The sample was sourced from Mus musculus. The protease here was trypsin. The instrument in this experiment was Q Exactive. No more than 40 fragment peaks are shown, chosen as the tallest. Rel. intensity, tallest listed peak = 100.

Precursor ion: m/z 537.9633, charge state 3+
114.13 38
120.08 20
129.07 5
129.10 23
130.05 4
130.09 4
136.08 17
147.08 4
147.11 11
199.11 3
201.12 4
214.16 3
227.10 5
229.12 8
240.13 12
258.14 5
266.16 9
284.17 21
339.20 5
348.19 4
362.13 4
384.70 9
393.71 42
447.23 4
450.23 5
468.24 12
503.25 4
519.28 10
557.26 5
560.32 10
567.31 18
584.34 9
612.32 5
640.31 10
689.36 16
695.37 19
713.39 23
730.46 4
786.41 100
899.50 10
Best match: EKVEVQLPELYHK
Est. probability: 0.99
Modifications: none; Monoisotopic mass: 1610.8668 Da; Explained intensity: 78%; Cleavages seen: 8 of 12; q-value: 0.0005; From protein: Voltage-gated potassium channel subunit beta-1 (Kcnab1, P63143); Residues: 257-269; Measured neutral mass: 1610.868 Da; Stretches of unproven order: E1-K2, V3-Q6
Identified fragments: 147.11 = y1, 284.17 = y2, 447.23 = y3, 560.32 = y4, 689.36 = y5, 786.41 = y6, 393.71 = y6^2, 899.50 = y7, 258.14 = b2, 713.39 = b6, 129.10 = y1-18, 130.09 = y1-17, 266.16 = y2-18, 384.70 = y6-18^2, 240.13 = b2-18, 339.20 = b3-18, 468.24 = b4-18, 567.31 = b5-18, 695.37 = b6-18, 348.19 = b6-18^2, 199.11 = internal PE-28, 201.12 = internal VE-28, 227.10 = internal PE, 229.12 = internal VE, 503.25 = internal PELY, 640.31 = internal PELYH, 136.08 = immonium Y